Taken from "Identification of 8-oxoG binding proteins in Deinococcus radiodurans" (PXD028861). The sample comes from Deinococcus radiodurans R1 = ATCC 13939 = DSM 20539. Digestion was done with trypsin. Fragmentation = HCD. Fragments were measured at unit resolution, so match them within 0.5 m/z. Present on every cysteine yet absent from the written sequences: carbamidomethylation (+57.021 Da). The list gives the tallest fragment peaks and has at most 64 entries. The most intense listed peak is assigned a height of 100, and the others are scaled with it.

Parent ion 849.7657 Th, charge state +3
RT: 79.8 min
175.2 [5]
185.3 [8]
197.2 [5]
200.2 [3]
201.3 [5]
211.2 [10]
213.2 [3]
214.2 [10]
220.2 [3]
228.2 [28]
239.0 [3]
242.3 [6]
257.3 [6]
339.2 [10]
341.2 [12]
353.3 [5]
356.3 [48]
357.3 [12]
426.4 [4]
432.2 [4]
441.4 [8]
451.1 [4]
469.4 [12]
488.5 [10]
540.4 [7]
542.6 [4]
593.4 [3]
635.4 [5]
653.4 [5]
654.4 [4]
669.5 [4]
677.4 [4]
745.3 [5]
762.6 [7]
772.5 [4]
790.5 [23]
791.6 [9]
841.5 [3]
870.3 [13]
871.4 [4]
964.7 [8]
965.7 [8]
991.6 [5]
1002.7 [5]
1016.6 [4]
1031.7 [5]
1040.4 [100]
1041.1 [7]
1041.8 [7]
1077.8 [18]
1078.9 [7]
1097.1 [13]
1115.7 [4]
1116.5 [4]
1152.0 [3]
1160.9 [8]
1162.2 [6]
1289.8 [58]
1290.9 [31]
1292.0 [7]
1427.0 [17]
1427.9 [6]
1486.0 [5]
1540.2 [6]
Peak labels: 175.2 (y1), 488.5 (y4), 964.7 (y8), 1077.8 (y9), 1289.8 (y11), 1427.0 (y12), 870.3 (y15(2+)), 1040.4 (y19(2+)), 1160.9 (y21(2+)), 228.2 (b2), 356.3 (b3), 469.4 (b4), 677.4 (b7-NH3), 357.3 (b3+i), 1078.9 (y9+i), 1290.9 (y11+i), 1427.9 (y12+i)
Call: VQQLPGADAQLHPDLPYSEAELR (confidence 99%)
Molecular formula: C112H175N31O37
Mass error: -0.5 ppm
Matched intensity: 57%
Backbone bonds with an ion: 10 of 22
From protein: Glycerol-3-phosphate dehydrogenase (DR_1019, Q9RVK8)
Location: 433-455
Taxon: Deinococcus radiodurans
Observed mass: 2546.275 Da
Residues whose order the peaks leave open: V1-Q2, P5-D8, A9-L11, P13-D14, P16-E19, A20-L22